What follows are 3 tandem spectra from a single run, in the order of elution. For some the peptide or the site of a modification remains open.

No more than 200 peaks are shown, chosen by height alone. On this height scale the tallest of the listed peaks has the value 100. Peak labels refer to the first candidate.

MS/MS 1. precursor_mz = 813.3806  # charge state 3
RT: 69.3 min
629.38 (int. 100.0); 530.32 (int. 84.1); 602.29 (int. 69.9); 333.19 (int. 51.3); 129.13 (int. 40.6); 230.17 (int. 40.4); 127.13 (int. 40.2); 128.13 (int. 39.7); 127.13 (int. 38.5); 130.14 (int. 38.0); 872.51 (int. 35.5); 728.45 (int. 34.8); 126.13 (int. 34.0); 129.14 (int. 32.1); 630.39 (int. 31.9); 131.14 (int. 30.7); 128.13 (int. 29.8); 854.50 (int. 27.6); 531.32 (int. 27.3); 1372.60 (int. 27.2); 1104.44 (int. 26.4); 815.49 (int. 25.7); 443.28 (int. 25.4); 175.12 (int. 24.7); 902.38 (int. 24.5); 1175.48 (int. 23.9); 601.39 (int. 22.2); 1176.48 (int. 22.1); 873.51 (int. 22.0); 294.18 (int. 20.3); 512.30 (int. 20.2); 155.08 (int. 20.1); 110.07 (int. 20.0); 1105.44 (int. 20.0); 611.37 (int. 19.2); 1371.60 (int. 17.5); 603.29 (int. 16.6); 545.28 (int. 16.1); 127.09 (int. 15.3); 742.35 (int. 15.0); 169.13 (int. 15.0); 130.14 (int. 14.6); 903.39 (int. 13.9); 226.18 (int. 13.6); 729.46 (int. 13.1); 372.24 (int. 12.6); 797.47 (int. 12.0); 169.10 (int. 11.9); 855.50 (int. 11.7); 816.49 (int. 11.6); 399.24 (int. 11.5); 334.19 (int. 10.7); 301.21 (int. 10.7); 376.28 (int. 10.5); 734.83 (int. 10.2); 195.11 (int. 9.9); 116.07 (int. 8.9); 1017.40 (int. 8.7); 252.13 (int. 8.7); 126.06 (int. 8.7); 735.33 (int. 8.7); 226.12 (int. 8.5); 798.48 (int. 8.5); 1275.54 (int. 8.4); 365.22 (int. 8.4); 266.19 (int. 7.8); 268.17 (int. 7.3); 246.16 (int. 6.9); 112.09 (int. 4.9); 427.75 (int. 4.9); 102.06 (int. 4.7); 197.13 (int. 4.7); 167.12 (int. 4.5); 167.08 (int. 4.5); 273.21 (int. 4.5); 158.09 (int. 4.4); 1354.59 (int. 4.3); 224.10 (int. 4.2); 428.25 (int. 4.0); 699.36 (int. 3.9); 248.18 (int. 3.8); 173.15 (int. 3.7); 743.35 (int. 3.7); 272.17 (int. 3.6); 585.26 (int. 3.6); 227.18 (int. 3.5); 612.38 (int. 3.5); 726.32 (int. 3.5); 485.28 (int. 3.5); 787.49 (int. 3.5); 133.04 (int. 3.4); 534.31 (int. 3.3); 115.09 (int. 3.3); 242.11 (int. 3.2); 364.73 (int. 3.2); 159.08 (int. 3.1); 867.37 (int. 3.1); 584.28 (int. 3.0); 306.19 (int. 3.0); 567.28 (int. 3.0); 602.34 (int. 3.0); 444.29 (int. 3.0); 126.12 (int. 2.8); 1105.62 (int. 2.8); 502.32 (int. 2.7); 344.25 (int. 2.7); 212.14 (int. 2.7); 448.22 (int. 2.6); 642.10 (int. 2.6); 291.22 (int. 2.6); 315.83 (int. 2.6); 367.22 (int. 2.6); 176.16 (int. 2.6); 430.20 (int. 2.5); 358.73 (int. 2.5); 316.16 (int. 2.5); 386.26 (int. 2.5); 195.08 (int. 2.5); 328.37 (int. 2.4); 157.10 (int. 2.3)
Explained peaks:
immonium R-NH3	112.09
tag reporter	126.12
tag reporter	126.13
internal GP-CO	127.09
tag reporter	127.13
tag reporter	127.13
tag reporter	128.13
tag reporter	128.13
tag reporter	129.13
tag reporter	129.14
tag reporter	130.14
tag reporter	130.14
tag reporter	131.14
immonium C(cam)	133.04
internal GP	155.08
y1-NH3	158.09
internal AS	159.08
internal PP-CO	167.12
internal PV-CO	169.13
y1	175.12
internal PP	195.11
internal PV	197.13
internal SGP-H2O	224.10
whole tag	230.17
internal SGP	242.11
y2	246.16
internal GPP	252.13
internal PVA	268.17
a1	273.21
internal PPV	294.18
b1	301.21
y3	333.19
y3 13C	334.19
a2	344.25
internal PPVA	365.22
b2	372.24
y4-H2O	430.20
b3	443.28
b3 13C	444.29
y4	448.22
a4	502.32
b4-H2O	512.30
b4	530.32
b4 13C	531.32
internal PPVASD	567.28
y6-H2O	584.28
y6-NH3	585.26
a5	601.39
y6	602.29
y6 13C	603.29
b5-H2O	611.37
b5-H2O 13C	612.38
b5	629.38
b5 13C	630.39
b6	728.45
b6 13C	729.46
y15-H3PO4++	734.83
y15-H3PO4++ 13C	735.33
y8-H3PO4	742.35
y8-H3PO4 13C	743.35
a7	787.49
b7-H2O	797.47
b7-H2O 13C	798.48
b7	815.49
b7 13C	816.49
b8-H2O	854.50
b8-H2O 13C	855.50
b8	872.51
b8 13C	873.51
y9-H3PO4	902.38
y9-H3PO4 13C	903.39
y10-H3PO4	1017.40
y11-H3PO4	1104.44
y11-H3PO4 13C	1105.44
y12-H3PO4	1175.48
y12-H3PO4 13C	1176.48
y14-H3PO4	1371.60
y14-H3PO4 13C	1372.60
Best match: [TMT6plex]-AAASVVSGPPVASDC[Carbamidomethyl]AS[Phospho]PGDSAR
Assignment confidence: 0.99
Lower-ranked matches: none
Modified residues: a TMT 6/10/11-plex tag on the N-terminus, carbamidomethylation on C15 and phosphorylation on S17

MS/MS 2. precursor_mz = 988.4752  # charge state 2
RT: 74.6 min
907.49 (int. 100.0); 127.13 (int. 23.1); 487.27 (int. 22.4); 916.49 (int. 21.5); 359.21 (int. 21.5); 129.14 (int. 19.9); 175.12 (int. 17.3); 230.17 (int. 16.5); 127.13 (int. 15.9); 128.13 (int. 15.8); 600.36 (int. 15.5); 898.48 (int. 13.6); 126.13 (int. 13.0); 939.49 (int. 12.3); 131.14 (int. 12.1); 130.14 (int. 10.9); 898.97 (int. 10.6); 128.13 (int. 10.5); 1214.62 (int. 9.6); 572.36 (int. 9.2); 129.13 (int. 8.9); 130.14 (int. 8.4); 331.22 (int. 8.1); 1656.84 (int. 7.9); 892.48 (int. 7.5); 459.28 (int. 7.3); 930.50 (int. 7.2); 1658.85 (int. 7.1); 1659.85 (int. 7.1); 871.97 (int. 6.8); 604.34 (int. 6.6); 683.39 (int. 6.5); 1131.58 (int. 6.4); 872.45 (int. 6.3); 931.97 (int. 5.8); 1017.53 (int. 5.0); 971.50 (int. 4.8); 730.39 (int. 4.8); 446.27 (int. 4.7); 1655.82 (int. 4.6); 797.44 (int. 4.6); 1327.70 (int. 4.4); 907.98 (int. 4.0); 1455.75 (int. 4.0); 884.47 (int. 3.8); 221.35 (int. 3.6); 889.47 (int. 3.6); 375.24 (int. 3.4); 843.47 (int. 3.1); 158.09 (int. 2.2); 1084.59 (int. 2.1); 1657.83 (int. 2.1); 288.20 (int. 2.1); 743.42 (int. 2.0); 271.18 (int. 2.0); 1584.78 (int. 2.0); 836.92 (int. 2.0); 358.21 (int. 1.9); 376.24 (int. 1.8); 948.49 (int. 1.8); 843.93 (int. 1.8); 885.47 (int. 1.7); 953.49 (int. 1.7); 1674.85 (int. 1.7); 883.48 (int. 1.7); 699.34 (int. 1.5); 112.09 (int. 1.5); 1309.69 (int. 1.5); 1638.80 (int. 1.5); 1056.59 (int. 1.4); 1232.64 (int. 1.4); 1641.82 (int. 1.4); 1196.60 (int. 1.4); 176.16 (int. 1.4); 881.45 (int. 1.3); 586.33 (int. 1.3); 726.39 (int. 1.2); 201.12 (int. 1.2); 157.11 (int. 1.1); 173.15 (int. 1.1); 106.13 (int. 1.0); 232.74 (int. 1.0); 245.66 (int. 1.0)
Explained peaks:
immonium R-NH3	112.09
tag reporter	126.13
tag reporter	127.13
tag reporter	127.13
tag reporter	128.13
tag reporter	128.13
tag reporter	129.13
tag reporter	129.14
tag reporter	130.14
tag reporter	130.14
tag reporter	131.14
y1-H2O	157.11
y1-NH3	158.09
y1	175.12
whole tag	230.17
y2-NH3	271.18
y2	288.20
a1	331.22
y3-NH3	358.21
b1	359.21
y3	375.24
y3 13C	376.24
y4	446.27
a2	459.28
b2	487.27
a3	572.36
y6-H2O	586.33
b3	600.36
y6	604.34
b4-CH4SO	683.39
y8-H3PO4	730.39
b5-CH4SO	797.44
y9-H3PO4	843.47
b6-CH4SO	884.47
b6-CH4SO 13C	885.47
y10-H3PO4	930.50
p-H3PO4++	939.49
b7-CH4SO	971.50
y11-H3PO4	1017.53
b8-CH4SO	1084.59
y12-H3PO4	1131.58
Best match: [TMT6plex]-EQLM[Oxidation]NSSLGS[Phospho]GTASLR
Assignment confidence: 0.90
Lower-ranked matches: [TMT6plex]-EQLM[Oxidation]NSSLGSGT[Phospho]ASLR [0.05]
Positional isomers that this scan does not fully resolve.
Modified residues: a TMT 6/10/11-plex tag on the N-terminus, oxidation on M4 and phosphorylation on S10

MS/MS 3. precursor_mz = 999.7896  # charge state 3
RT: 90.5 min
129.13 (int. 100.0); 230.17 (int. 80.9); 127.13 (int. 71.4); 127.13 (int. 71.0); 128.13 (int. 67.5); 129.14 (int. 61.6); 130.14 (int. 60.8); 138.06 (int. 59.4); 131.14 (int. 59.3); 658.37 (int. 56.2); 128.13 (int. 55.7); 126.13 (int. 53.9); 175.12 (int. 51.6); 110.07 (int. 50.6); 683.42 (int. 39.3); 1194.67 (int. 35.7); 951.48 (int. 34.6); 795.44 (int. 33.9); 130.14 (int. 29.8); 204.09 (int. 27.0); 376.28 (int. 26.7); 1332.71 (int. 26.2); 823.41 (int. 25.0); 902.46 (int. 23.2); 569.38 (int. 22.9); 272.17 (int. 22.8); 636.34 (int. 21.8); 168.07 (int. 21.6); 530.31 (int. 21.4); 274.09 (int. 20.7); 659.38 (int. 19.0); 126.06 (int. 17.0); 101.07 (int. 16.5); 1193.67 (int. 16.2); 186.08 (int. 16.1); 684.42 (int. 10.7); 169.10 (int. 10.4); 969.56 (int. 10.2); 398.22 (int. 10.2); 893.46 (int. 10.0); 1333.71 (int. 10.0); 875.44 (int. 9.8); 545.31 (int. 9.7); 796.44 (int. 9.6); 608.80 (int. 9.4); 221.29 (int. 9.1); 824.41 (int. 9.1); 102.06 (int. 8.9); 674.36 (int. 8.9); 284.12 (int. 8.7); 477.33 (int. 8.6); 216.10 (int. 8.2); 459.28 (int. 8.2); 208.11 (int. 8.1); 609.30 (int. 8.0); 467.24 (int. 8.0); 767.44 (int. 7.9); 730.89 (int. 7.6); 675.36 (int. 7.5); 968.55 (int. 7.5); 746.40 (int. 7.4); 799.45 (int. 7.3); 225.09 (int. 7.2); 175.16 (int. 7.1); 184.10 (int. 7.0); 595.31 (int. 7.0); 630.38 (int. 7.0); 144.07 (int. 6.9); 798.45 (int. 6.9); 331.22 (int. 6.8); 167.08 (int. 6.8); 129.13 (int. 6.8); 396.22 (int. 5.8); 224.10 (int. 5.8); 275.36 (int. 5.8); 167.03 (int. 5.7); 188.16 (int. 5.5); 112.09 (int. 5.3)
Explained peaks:
immonium Q	101.07
immonium E	102.06
immonium H	110.07
immonium R-NH3	112.09
tag reporter	126.13
tag reporter	127.13
tag reporter	127.13
tag reporter	128.13
tag reporter	128.13
tag reporter	129.13
tag reporter	129.13
tag reporter	129.14
tag reporter	130.14
tag reporter	130.14
tag reporter	131.14
y1	175.12
whole tag	230.17
internal PGE	284.12
b1	331.22
internal PQGL	396.22
b5++	398.22
b2	459.28
b3	530.31
y5	569.38
a4	630.38
b4	658.37
b4 13C	659.38
y6	683.42
y6 13C	684.42
a5	767.44
b5	795.44
b5 13C	796.44
y7	798.45
b7-H3PO4	951.48
y9	968.55
y11	1193.67
Best match: [TMT6plex]-TQAQHSS[Phospho]PGEM[Oxidation]ASS[Phospho]PQGLDNPALLR
Assignment confidence: 0.55
Lower-ranked matches: [TMT6plex]-TQAQHS[Phospho]SPGEM[Oxidation]ASS[Phospho]PQGLDNPALLR [0.20]; [TMT6plex]-TQAQHSS[Phospho]PGEM[Oxidation]AS[Phospho]SPQGLDNPALLR [0.10]
Positional isomers that this scan does not fully resolve.

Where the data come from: Sample source (organism): Mus musculus. The sample: method: TMT labelled, phosphopeptide enrichment, LC-MS/MS. Protease: trypsin. Fragmentation technique: HCD.